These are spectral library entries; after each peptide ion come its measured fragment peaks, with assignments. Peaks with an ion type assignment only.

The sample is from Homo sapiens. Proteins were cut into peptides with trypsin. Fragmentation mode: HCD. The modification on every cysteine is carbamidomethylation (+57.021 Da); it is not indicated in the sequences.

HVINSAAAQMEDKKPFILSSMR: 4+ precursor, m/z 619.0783
m/z 101.072 (20) Imm-Q
m/z 104.054 (12) Imm-M
m/z 110.072 (52) Imm-H
m/z 120.082 (10) Imm-F
m/z 175.120 (11) y1
m/z 200.104 (20) internal AQ
m/z 209.141 (44) a2
m/z 217.135 (10) internal PF-CO
m/z 237.137 (44) b2
m/z 244.132 (13) internal DK
m/z 245.130 (10) internal PF
m/z 267.147 (5) b5-H2O++
m/z 302.665 (12) b6-H2O++
m/z 311.670 (26) b6++
m/z 347.191 (27) b7++
m/z 350.221 (12) b3
m/z 382.711 (11) b8++
m/z 464.267 (11) b4
m/z 475.763 (15) y8++
m/z 480.226 (50) y4
m/z 533.286 (22) b5-H2O
m/z 539.811 (10) y9++
m/z 551.300 (39) b5
m/z 593.312 (64) y5
m/z 603.860 (9) y10++
m/z 604.324 (19) b6-H2O
m/z 622.335 (42) b6
m/z 661.376 (12) y11++
m/z 693.372 (70) b7
m/z 706.398 (20) y6
m/z 717.392 (5) y12-NH3++
m/z 764.409 (26) b8
m/z 791.413 (37) y13++
m/z 846.430 (9) y14-H2O++
m/z 846.935 (42) y14-NH3++
m/z 853.467 (15) y7
m/z 855.447 (15) y14++
m/z 890.966 (19) y15++
m/z 891.468 (24) y15++ isotope
m/z 926.487 (16) y16++
m/z 950.518 (100) y8
m/z 1005.516 (12) y18++
Probability: 99%

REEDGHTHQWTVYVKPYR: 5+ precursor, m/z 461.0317
m/z 110.072 (27) Imm-H
m/z 136.077 (42) Imm-Y
m/z 159.093 (19) Imm-W
m/z 173.130 (11) internal TV-CO
m/z 175.120 (29) y1
m/z 201.125 (6) internal TV
m/z 218.123 (13) y3++
m/z 235.146 (12) internal VY-CO
m/z 263.141 (7) internal VY
m/z 286.152 (6) b2
m/z 338.185 (17) y2
m/z 413.236 (13) y6++
m/z 415.196 (11) b3
m/z 418.209 (7) y3-NH3
m/z 435.238 (100) y3
m/z 462.773 (7) y7++
m/z 472.706 (5) b8-H2O++
m/z 481.711 (8) b8++
m/z 513.297 (8) y8++
m/z 530.224 (38) b4
m/z 545.741 (15) b9++
m/z 563.334 (27) y4
m/z 587.245 (9) b5
m/z 638.777 (5) b10++
m/z 662.406 (17) y5
m/z 680.299 (24) b11-H2O++
m/z 689.305 (6) b11++
m/z 724.302 (7) b6
m/z 729.833 (9) b12-H2O++
m/z 807.343 (9) b7-H2O
m/z 825.476 (16) y6
m/z 962.418 (5) b8
Probability: 99%